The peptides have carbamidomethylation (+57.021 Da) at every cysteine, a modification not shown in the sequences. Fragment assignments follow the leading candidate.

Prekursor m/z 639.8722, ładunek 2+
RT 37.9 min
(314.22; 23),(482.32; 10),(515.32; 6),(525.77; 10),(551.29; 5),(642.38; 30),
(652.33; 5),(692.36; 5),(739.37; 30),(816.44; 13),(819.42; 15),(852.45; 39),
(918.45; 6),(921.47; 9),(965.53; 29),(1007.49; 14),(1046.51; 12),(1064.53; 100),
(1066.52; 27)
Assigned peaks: y8 = 852.45, y7 = 739.37, y9 = 965.53, y6 = 652.33, y5 = 551.29
Candidate: TIVIISTAEFGK
Assignment confidence: fairly confident
Mods: none
Formula: C59H99N13O18
Monoisotopic mass: 1277.7231 Da
Cleavages seen: 5 of 11
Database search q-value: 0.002
Order taken from the database: T1-V3, A8-K12

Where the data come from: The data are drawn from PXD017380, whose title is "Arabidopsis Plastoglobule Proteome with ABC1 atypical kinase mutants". Organism(s): Arabidopsis thaliana. Sample conditions: strain: Col-0; time: 2.5 weeks growth; medium: soil, 16 hour photoperiod. Proteins were digested with trypsin. Spectra from Q Exactive.